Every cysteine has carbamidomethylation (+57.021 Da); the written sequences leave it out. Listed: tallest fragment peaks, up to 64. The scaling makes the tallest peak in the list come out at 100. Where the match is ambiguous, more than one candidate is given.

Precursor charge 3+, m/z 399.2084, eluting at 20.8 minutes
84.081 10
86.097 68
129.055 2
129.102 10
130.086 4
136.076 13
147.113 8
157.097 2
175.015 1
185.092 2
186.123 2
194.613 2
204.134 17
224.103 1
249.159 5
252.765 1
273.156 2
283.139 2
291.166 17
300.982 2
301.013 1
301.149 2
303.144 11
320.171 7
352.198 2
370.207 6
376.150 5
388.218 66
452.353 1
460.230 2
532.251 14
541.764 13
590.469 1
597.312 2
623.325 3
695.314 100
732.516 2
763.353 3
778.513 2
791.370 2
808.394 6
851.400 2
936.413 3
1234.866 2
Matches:
1. IYRPYDPSGK, 0.99
PTMs: none
Molecular formula: C55H82N14O16
Theoretical neutral mass: 1194.6033 Da
Matched intensity: 66%
Backbone bonds with an ion: 7 of 9
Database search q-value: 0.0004
Neutral mass: 1194.603 Da
Stretches of unproven order: P4-D6
Fragment assignments: 147.11 is y1 | 204.13 is y2 | 291.17 is y3 | 388.22 is y4 | 194.61 is y4²⁺ | 763.35 is y7 | 460.23 is y8²⁺ | 541.76 is y9²⁺ | 808.39 is b6 | 129.10 is y1-H2O | 130.09 is y1-NH3 | 186.12 is y2-H2O | 273.16 is y3-H2O | 370.21 is y4-H2O | 791.37 is b6-NH3 | 249.16 is a2 | 157.10 is internal-PS-CO | 185.09 is internal-PS | 320.17 is internal-YR | 376.15 is internal-PYD | 532.25 is internal-RPYD | 84.08 is immonium K-NH3 | 86.10 is immonium L/I | 136.08 is immonium Y

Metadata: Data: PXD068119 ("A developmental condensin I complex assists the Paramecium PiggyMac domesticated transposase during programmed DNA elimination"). Derived from Paramecium tetraurelia. The proteins underwent trypsin digestion. These spectra were measured on timsTOF Pro 2.